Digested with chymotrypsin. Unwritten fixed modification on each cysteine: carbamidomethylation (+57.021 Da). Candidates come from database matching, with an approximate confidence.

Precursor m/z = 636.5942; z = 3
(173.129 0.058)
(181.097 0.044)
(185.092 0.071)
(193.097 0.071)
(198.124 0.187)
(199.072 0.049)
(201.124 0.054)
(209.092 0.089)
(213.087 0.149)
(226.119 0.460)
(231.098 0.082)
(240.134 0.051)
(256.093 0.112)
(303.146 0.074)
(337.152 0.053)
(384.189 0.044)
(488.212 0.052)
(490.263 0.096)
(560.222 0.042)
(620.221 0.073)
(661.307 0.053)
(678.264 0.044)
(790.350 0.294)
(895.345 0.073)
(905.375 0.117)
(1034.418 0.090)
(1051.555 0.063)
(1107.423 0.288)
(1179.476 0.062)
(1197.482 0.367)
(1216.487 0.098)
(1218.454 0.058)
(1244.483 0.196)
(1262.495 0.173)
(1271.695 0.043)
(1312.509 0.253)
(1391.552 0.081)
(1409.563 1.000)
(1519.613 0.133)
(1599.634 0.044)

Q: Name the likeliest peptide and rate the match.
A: {"GSEPQPDYEDERSDHF": 0.99}

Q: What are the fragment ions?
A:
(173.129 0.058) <?>
(181.097 0.044) <?>
(185.092 0.071) <internal-PD-CO>
(193.097 0.071) <?>
(198.124 0.187) <internal-PQ-CO>
(199.072 0.049) <?>
(201.124 0.054) <?>
(209.092 0.089) <?>
(213.087 0.149) <internal-PD>
(226.119 0.460) <internal-PQ>
(231.098 0.082) <?>
(240.134 0.051) <?>
(256.093 0.112) <b3-H2O>
(303.146 0.074) <y2>
(337.152 0.053) <?>
(384.189 0.044) <?>
(488.212 0.052) <internal-DERS>
(490.263 0.096) <?>
(560.222 0.042) <?>
(620.221 0.073) <internal-PDYED>
(661.307 0.053) <y5>
(678.264 0.044) <?>
(790.350 0.294) <y6>
(895.345 0.073) <?>
(905.375 0.117) <y7>
(1034.418 0.090) <y8>
(1051.555 0.063) <?>
(1107.423 0.288) <?>
(1179.476 0.062) <y9-H2O>
(1197.482 0.367) <y9>
(1216.487 0.098) <?>
(1218.454 0.058) <?>
(1244.483 0.196) <?>
(1262.495 0.173) <?>
(1271.695 0.043) <?>
(1312.509 0.253) <y10>
(1391.552 0.081) <y11-H2O>
(1409.563 1.000) <y11>
(1519.613 0.133) <y12-H2O>
(1599.634 0.044) <?>

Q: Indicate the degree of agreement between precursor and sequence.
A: By calculation the m/z is 636.5941, which means an error of +0.1 ppm.

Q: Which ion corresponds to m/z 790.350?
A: m/z 790.350 is assigned as y6, that is, the last 6 residues (ERSDHF), charge 1+.

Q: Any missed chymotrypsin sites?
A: 1 skipped, after Y8.